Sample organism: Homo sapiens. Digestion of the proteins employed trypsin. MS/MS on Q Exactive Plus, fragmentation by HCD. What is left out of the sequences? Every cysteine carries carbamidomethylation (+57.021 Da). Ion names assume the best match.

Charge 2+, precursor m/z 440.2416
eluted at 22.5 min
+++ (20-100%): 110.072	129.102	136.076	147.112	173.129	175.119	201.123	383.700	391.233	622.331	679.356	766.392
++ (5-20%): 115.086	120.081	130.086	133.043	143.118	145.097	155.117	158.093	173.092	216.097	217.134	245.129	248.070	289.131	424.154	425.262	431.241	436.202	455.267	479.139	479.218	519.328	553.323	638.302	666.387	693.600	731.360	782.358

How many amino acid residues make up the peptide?
Length: 7 residues.

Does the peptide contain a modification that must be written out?
No, none.

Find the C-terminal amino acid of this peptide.
It is lysine (K).

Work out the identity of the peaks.
ion	m/z
y1	147.112
y3	391.233
y4	519.328
y5	679.356
y6	766.392
y6 2+	383.700
b2	201.123
b4 2+	245.129
y1-H2O	129.102
y1-NH3	130.086
a2	173.129
prec-H2O 2+	431.241
int SC	248.070
int CK	289.131
imm F	120.081
imm C(cam)	133.043

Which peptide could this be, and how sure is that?
LSCKPFK
ID confidence: 99%